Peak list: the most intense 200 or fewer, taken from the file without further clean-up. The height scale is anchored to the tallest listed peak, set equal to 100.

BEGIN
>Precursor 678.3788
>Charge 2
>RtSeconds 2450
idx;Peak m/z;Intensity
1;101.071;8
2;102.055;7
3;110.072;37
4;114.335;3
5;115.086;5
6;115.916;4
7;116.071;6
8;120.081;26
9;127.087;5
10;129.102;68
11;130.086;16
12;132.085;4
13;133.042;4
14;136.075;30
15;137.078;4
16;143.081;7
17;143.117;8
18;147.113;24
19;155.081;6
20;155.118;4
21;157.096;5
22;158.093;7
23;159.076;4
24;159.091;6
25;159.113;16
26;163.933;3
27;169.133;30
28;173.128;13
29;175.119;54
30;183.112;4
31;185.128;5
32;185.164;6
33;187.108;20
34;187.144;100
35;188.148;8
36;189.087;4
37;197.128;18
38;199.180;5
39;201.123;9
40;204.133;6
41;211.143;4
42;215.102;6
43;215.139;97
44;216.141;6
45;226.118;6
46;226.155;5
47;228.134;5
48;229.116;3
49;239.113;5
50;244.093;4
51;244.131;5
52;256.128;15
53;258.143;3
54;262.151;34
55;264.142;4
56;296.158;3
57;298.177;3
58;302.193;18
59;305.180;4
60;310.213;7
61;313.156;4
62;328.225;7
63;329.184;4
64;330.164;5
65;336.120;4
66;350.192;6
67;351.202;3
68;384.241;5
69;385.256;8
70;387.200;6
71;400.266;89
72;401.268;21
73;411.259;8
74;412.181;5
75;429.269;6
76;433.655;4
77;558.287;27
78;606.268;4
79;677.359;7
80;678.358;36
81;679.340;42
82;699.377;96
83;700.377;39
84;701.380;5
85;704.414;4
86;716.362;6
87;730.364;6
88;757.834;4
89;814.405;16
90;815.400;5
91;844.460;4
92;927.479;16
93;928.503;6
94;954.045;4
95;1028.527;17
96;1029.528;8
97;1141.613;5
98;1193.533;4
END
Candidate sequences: {"TLLTLDPSDPKR": "very strong, 99%"}
Modified residues: none | Elemental formula: C59H102N16O20 | Mass error: -1.9 ppm | Explained intensity: 48% | Bond coverage: 7 of 11 | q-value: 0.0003 | From protein: Small ribosomal subunit protein uS4 N-terminal domain-containing protein (PTTT1_LOCUS29513, A0A8J9X856) | Protein positions: 50-61 | Organism: Phaeodactylum tricornutum | Observed mass: 1354.743 Da | Order not fixed by the main ion series: T1-L2, P7-D9, P10-K11
Fragment annotation:
158.093	y1-NH3
175.119	y1
187.144	a2
188.148	a2 M+1
197.128	b2-H2O
201.123	internal LD-CO
215.139	b2
216.141	b2 M+1
226.155	internal PK
229.116	internal LD
310.213	b3-H2O
328.225	b3
330.164	internal TLD
350.192	y6(2+)
400.266	y3
401.268	y3 M+1
411.259	b4-H2O
429.269	b4
699.377	y6
700.377	y6 M+1
701.380	y6 M+2
814.405	y7
927.479	y8
1028.527	y9
1029.528	y9 M+1
1141.613	y10

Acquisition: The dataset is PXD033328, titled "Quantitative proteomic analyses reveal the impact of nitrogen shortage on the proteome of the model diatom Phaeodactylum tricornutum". The sample originates from Phaeodactylum tricornutum. Recorded for this sample: strain: Pt1 CCMP2561; material: cells; time: 7 days. Peptides were generated by digestion with trypsin. Run on Q Exactive HF, fragmented with HCD.